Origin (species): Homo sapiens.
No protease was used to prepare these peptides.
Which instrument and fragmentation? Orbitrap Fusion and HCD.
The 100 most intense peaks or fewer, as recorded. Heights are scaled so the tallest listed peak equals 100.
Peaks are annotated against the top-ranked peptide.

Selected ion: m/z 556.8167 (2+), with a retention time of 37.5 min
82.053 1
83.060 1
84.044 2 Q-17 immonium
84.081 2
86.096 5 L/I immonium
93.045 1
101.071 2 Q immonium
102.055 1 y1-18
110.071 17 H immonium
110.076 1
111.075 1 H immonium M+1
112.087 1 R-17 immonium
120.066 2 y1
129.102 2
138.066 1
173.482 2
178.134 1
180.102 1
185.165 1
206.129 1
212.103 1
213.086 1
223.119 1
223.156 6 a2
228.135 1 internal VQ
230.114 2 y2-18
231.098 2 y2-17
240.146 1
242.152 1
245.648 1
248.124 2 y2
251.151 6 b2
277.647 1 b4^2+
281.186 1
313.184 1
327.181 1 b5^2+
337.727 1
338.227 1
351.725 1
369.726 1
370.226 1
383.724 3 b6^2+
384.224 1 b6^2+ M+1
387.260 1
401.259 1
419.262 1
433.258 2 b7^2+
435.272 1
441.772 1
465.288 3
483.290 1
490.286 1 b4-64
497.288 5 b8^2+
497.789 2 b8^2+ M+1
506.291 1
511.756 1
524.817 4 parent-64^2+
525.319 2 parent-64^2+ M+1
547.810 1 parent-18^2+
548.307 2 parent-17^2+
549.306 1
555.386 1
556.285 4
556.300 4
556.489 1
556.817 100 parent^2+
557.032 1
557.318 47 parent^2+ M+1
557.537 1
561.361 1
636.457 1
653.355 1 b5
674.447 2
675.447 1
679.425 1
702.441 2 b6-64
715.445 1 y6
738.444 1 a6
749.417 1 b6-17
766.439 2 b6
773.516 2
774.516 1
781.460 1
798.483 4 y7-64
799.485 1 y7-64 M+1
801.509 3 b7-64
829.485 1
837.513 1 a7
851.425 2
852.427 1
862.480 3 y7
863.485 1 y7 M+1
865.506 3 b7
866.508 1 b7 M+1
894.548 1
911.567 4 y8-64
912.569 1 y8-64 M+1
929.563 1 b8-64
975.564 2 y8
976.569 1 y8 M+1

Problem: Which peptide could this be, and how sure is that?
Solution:
* HLM[+15.9949]RVLVQT: very high, 99%

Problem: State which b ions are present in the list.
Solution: b2, b4, b5, b6, b7 and b8.

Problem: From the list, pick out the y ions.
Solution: y1, y2, y6, y7 and y8.

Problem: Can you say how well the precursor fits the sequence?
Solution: m/z (calc) = 556.8159; error = +1.5 ppm.